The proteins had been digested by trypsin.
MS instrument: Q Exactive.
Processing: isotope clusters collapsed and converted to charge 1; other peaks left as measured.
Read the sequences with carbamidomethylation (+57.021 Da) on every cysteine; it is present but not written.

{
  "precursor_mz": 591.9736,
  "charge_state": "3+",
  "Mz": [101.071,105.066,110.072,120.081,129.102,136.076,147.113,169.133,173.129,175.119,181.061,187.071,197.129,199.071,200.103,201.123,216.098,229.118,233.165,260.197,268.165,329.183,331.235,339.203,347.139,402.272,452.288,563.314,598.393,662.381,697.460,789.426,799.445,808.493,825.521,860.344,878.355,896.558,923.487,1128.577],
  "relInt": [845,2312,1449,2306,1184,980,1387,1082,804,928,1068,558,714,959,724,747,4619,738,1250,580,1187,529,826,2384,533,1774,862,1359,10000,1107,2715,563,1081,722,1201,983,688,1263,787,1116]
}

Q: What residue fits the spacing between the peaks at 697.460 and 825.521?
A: They sit 128.061 apart, and that matches glutamine (Q) (residue mass 128.059).

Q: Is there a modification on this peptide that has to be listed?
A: Yes, record oxidation on M8.

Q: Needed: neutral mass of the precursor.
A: The m/z less the proton mass (1.00728), all multiplied by 3, is 1772.899 Da.

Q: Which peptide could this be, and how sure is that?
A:
1. SQLDASEM[Oxidation]AQVPVAALK (almost certain)

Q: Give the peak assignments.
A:
mz,ion
101.071,imm(Q)
129.102,y1-18
147.113,y1
169.133,internal VP-28
187.071,internal DA
197.129,internal VP
199.071,b2-17
200.103,internal AQ
201.123,internal LD-28
216.098,b2
229.118,internal LD
260.197,y2
268.165,internal PVA
329.183,b3
331.235,y3
339.203,internal PVAA
347.139,internal M[Oxidation]AQ
402.272,y4
452.288,internal PVAAL
598.393,y6
697.460,y7
808.493,y8-17
825.521,y8
860.344,b8-18
878.355,b8
896.558,y9

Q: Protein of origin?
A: 69 kDa paraflagellar rod protein (PFRA, P22225), residues 167 to 183 (not unique: other genes encoding it, 1).